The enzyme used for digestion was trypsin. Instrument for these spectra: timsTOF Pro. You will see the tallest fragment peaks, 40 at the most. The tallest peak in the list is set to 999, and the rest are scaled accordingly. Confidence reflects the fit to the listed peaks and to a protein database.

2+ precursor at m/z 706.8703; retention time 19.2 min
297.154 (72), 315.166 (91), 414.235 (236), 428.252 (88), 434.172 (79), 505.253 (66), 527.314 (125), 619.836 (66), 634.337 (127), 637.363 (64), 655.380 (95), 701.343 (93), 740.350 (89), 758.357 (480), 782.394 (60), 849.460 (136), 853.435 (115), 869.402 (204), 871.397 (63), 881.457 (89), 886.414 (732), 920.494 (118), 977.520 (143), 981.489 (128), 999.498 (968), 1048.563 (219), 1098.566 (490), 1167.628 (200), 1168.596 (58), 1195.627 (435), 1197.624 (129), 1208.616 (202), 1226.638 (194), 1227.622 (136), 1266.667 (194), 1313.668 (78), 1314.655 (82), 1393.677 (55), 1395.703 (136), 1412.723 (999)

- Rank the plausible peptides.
  VSQVLQGHAGAFAQ, 99%

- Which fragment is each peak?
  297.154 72 b3-H2O
315.166 91 b3
414.235 236 b4
428.252 88 SQVL internal
434.172 79 ?
505.253 66 ?
527.314 125 b5
619.836 66 ?
634.337 127 ?
637.363 64 b6-H2O
655.380 95 b6
701.343 93 y7
740.350 89 ?
758.357 480 y8
782.394 60 ?
849.460 136 b8
853.435 115 ?
869.402 204 y9-NH3
871.397 63 ?
881.457 89 ?
886.414 732 y9
920.494 118 b9
977.520 143 b10
981.489 128 ?
999.498 968 y10
1048.563 219 b11
1098.566 490 y11
1167.628 200 a12
1168.596 58 ?
1195.627 435 b12
1197.624 129 ?
1208.616 202 ?
1226.638 194 y12
1227.622 136 ?
1266.667 194 b13
1313.668 78 y13
1314.655 82 ?
1393.677 55 ?
1395.703 136 ?
1412.723 999 prec

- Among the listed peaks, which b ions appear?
  b3, b4, b5, b6, b8, b9, b10, b11, b12 and b13.

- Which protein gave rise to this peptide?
  Clathrin heavy chain (L915_08423, W2GVQ7), residues 192 to 205 (not unique: other genes encoding it, 1).